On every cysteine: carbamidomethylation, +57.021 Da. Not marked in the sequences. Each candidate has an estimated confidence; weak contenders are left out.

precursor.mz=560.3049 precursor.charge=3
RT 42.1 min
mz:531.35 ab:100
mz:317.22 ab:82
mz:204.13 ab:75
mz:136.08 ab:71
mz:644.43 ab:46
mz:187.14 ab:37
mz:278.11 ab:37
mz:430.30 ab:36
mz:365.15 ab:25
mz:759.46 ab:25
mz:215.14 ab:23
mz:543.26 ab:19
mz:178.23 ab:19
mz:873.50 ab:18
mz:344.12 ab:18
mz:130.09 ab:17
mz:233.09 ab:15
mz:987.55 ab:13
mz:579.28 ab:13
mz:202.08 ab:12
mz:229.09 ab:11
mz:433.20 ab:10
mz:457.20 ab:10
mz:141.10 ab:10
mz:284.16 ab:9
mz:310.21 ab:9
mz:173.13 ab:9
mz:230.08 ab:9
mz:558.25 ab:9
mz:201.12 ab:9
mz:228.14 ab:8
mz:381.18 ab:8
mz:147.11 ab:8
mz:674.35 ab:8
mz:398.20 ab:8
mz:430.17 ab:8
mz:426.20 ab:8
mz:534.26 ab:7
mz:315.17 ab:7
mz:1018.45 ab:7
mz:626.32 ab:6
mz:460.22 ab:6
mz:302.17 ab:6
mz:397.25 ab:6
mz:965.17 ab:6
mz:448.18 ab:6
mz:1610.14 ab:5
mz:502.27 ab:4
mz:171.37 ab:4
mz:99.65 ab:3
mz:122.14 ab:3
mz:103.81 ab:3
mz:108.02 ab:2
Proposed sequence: no peptide assigned
Observed mass: 1677.893 Da

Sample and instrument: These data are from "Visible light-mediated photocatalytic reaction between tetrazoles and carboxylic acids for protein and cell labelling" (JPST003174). Experimental condition: material: chymotrypsinogen protein. The protein sample was treated with trypsin for digestion. How were the ions fragmented? By HCD.